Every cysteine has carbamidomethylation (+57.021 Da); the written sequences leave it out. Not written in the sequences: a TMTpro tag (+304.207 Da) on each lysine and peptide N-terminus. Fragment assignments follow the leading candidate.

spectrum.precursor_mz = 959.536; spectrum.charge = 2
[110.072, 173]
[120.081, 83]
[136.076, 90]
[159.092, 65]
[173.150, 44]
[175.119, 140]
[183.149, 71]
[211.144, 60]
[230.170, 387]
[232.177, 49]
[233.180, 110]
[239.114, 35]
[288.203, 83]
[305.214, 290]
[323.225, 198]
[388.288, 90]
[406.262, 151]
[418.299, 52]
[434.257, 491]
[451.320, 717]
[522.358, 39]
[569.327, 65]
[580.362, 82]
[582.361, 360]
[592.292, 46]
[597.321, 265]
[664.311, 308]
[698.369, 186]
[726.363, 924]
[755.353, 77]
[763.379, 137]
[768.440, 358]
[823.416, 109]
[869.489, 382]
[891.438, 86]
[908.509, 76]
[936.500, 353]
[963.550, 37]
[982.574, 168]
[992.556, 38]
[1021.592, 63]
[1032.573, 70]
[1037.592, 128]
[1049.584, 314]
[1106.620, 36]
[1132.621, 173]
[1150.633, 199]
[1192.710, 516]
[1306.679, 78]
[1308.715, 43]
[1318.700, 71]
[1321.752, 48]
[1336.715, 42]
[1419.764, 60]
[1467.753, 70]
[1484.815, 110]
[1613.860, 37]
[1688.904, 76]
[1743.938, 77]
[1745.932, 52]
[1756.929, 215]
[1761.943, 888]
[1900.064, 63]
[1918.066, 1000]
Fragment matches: 451.320 is y(1); 582.361 is y(2); 768.440 is y(3); 869.489 is y(4); 982.574 is y(5); 1192.710 is y(7); 1321.752 is y(8); 1484.815 is y(9); 434.257 is b(1); 597.321 is b(2); 726.363 is b(3); 823.416 is b(4); 936.500 is b(5); 1049.584 is b(6); 1150.633 is b(7); 1336.715 is b(8); 1467.753 is b(9); 1132.621 is b(7)-H2O; 1318.700 is b(8)-H2O; 406.262 is a(1); 569.327 is a(2); 698.369 is a(3); 908.509 is a(5); 1021.592 is a(6); 1308.715 is a(8); 1918.066 is prec; 183.149 is internal PL-CO; 211.144 is internal PL; 136.076 is imm. Y; 159.092 is imm. W; 305.214 is intact tag
Best match: EYEPLLTWMK, probability 99%
Formula: C78[13C]14H142N14[15N]4O23S; Matched intensity: 66%; Bond coverage: 9 of 9; Protein match: Endoplasmin (HSP90B1, A0A9F2R6Z0)

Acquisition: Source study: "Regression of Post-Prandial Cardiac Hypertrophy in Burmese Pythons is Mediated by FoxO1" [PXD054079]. This one is from Python bivittatus. The enzyme used for digestion was trypsin. The spectra were recorded on Q Exactive HF-X. The software merged each recognised isotope cluster into one peak at charge 1.